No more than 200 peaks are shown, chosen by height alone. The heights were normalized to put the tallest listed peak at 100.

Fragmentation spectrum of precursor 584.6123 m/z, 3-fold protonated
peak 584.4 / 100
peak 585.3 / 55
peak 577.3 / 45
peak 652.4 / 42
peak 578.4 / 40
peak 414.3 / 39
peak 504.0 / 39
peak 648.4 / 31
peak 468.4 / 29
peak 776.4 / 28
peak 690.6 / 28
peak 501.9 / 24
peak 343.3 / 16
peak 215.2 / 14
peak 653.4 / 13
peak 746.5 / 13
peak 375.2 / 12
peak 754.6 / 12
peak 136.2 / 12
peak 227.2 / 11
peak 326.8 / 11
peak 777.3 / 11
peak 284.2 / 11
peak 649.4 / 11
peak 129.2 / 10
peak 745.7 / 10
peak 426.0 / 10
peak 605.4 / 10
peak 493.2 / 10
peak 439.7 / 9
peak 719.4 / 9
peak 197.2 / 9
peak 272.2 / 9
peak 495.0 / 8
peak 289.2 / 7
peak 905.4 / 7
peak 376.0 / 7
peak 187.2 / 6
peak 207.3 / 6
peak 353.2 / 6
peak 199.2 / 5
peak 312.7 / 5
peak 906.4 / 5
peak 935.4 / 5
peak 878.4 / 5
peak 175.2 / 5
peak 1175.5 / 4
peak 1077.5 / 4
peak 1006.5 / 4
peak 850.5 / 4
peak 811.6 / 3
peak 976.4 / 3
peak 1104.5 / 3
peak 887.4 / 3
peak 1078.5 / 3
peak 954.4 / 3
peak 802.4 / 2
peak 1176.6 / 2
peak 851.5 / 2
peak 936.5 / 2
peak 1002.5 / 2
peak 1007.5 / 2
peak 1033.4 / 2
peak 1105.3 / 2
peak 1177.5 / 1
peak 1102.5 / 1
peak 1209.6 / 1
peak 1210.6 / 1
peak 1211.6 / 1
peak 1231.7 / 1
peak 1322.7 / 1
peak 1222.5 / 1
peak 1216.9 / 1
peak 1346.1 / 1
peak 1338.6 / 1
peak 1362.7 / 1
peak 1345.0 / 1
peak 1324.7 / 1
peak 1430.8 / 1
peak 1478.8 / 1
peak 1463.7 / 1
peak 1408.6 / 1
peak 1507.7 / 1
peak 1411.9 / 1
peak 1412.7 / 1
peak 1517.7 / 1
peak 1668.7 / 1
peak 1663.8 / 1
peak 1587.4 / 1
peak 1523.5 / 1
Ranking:
1) LQRGGS[+79.9663]APEGAAYAAPR (prob. 95%)
PTMs: phosphorylation on S6 | Molecular formula: C71H115N24O26P | Theoretical neutral mass: 1750.8152 Da | Error: -0.1 ppm | Share of listed intensity explained: 54% | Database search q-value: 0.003 | Protein: Catenin delta-2 (Ctnnd2, O35927) | Residues: 277-293 | Taxon: Mus musculus | Observed mass: 1750.815 Da | Order not shown by the fragments: L1-A7
Peaks accounted for: 136.2 [immonium Y]; 175.2 [y1]; 272.2 [y2]; 289.2 [y5^2]; 326.8 [b7-H3PO4^2]; 343.3 [y3]; 375.2 [b8-H3PO4^2]; 376.0 [b7^2]; 414.3 [y4]; 439.7 [b9-H3PO4^2]; 468.4 [b10-H3PO4^2]; 493.2 [y10-H2O^2 or y10-NH3^2]; 501.9 [y10^2]; 504.0 [b11-H3PO4^2]; 577.3 [y5]; 648.4 [y6]; 652.4 [b7-H3PO4]; 653.4 [b7-H3PO4 isotope]; 719.4 [y7]; 776.4 [y8]; 777.3 [y8 isotope]; 878.4 [b9-H3PO4]; 887.4 [y9-H2O]; 905.4 [y9]; 906.4 [y9 isotope]; 935.4 [b10-H3PO4]; 936.5 [b10-H3PO4 isotope]; 976.4 [b9]; 1002.5 [y10]; 1006.5 [b11-H3PO4]; 1007.5 [b11-H3PO4 isotope]; 1033.4 [b10]; 1077.5 [b12-H3PO4]; 1078.5 [b12-H3PO4 isotope]; 1104.5 [b11]; 1105.3 [b11 isotope]; 1175.5 [b12]; 1176.6 [b12 isotope]; 1338.6 [b13]

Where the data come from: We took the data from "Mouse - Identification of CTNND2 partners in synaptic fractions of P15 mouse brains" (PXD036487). The sample comes from Mus musculus. The sample: strain: Swiss; material: brain synaptic membrane fraction; time: postnatal day 15. Digestion of the proteins employed trypsin. These are HCD spectra acquired on Orbitrap Fusion. Expect fragment mass errors of up to 0.5 m/z.